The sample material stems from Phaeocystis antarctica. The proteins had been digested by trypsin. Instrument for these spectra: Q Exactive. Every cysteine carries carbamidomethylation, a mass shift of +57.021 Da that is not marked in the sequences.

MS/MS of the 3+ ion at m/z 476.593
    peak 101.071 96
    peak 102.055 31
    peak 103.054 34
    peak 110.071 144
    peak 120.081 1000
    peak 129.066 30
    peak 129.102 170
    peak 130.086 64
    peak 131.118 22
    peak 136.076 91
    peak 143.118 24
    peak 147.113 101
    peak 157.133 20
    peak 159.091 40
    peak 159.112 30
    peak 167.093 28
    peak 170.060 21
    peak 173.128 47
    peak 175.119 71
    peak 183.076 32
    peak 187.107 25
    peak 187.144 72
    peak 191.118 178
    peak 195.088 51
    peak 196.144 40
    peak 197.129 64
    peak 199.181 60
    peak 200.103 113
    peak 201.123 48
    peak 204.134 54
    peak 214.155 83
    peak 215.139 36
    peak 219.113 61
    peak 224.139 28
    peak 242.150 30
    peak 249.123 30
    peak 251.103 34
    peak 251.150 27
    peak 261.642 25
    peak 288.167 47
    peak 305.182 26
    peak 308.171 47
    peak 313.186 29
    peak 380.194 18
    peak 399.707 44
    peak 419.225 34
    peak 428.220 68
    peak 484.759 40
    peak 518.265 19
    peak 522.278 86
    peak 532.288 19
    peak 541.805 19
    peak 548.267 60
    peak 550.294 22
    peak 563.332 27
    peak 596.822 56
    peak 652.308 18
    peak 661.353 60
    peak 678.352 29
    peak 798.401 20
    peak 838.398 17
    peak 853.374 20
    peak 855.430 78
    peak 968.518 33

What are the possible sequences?
FAQIIGHIENTGK
Certainty: almost certain, 99%

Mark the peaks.
147.113 y1, 204.134 y2, 305.182 y3, 419.225 y4, 548.267 y5, 661.353 y6, 399.707 y7(2+), 855.430 y8, 428.220 y8(2+), 968.518 y9, 484.759 y9(2+), 219.113 b2, 129.102 y1-H2O, 130.086 y1-NH3, 187.107 y2-NH3, 838.398 y8-NH3, 596.822 y11-NH3(2+), 191.118 a2, 167.093 internal-GH-CO, 195.088 internal-GH, 200.103 internal-AQ, 214.155 internal-QI-CO, 242.150 internal-QI, 251.150 internal-HI, 308.171 internal-IGH, 313.186 internal-AQI, 380.194 internal-HIE, 101.071 imm(Q), 102.055 imm(E), 110.071 imm(H), 120.081 imm(F)

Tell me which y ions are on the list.
y1, y2, y3, y4, y5, y6, y7, y8 and y9.